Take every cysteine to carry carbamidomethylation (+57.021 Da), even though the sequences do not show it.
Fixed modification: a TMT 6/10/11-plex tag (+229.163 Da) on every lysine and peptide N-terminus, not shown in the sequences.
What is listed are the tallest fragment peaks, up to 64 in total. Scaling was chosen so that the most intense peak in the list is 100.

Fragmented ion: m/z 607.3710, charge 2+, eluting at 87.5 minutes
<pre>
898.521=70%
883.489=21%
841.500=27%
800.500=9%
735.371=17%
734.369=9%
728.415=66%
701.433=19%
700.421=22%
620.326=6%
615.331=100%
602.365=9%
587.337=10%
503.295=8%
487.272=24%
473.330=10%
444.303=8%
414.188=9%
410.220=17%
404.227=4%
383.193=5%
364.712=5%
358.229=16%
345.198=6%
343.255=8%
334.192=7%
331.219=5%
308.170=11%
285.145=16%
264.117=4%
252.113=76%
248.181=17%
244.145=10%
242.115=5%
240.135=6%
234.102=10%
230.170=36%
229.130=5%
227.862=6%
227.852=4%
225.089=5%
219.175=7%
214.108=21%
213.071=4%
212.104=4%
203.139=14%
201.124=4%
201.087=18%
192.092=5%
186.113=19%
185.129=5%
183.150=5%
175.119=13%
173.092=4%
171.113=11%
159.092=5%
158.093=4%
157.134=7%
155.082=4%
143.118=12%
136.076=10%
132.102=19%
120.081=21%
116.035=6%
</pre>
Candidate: QEQILGLAL
Match confidence: very strong
Mods: only the fixed ones; Formula: C52[13C]4H97N12[15N]O16; Explained intensity: 43%; Bond coverage: 8 of 8; Organism: Drosophila melanogaster; Measured neutral mass: 1212.727 Da; Order not fixed by the main ion series: none
Peak labels: 132.102 (y1+) | 185.129 (y2-H2O+) | 203.139 (y2+) | 230.170 (tag ion) | 358.229 (b1+) | 487.272 (b2+) | 587.337 (a3+) | 615.331 (b3+) | 700.421 (a4+) | 728.415 (b4+) | 841.500 (b5+) | 898.521 (b6+)

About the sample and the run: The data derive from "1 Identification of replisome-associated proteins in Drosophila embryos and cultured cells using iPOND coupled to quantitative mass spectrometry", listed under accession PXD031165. Organism: Drosophila melanogaster. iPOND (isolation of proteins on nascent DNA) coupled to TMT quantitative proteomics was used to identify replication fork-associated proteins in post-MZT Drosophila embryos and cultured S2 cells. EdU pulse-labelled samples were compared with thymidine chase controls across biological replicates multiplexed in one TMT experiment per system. Experimental condition: extract: iPOND streptavidin pull-down of EdU-labelled nascent chromatin; multiplexed conditions: EdU pulse and thymidine chase replicates. Digestion of the proteins employed trypsin. Acquired with HCD fragmentation.